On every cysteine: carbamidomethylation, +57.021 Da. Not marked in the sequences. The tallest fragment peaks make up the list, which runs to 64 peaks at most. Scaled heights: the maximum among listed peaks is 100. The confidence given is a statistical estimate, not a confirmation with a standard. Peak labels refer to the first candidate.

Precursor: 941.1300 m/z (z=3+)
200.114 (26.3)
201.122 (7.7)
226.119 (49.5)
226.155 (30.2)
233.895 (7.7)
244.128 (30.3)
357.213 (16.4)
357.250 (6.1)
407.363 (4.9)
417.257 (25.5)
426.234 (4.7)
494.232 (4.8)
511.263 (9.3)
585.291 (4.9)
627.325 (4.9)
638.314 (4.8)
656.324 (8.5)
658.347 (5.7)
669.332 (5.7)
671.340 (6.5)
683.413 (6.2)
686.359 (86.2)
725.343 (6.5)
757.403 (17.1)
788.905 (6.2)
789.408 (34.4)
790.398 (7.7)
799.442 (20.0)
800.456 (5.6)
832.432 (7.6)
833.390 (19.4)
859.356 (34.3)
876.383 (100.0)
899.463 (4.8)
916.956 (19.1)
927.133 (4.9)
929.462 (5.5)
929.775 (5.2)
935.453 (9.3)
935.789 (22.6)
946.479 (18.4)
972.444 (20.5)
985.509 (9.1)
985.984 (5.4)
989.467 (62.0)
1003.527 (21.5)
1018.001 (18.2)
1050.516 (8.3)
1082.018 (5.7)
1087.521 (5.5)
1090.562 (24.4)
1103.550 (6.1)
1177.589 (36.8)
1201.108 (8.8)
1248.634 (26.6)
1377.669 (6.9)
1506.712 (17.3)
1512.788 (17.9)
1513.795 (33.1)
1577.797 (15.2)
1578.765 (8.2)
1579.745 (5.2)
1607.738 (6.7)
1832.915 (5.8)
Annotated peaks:
876.38  b7
686.36  y6
989.47  b8
1177.59  y11
859.36  b7-NH3
244.13  y2-NH3
226.16  int(PK)
1248.63  y12
200.11  b1
417.26  y3
1090.56  y10
935.79  precursor-NH3+++ isotope
1003.53  y9
972.44  b8-NH3
799.44  y7
916.96  y17++
1506.71  y14
935.45  precursor-NH3+++
511.26  b4
985.51  y9-H2O
656.32  int(PKTEEA)
1377.67  y13
1103.55  y20-H2O++
1832.92  y17
669.33  y6-NH3
585.29  int(PKTEE)
494.23  b4-NH3
Peptide call: (+43.01)-RPVDSYDIPKTEEASSGFLPGDRNK
Confidence: 0.99
Mods: carbamylation on the N-terminus | Error: +0.1 ppm | Matched intensity: 62% | From protein: LIM domain only protein 7 (LMO7, Q8WWI1) | Residues: 1396-1420 | Measured neutral mass: 2820.368 Da | Order taken from the database: P2-D4, S5-D7, P9-T11, G17-F18, P20-D22, R23-K25

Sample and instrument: The analysed material came from Homo sapiens. Experimental condition: material: lung tissue; clinical group: adjacent non-tumor lung; method: label-free LC-MS/MS, Q Exactive, basic reversed-phase fractionation; fraction: bRPLC fraction 03. The peptides come from proteins digested with trypsin. Acquired with HCD fragmentation.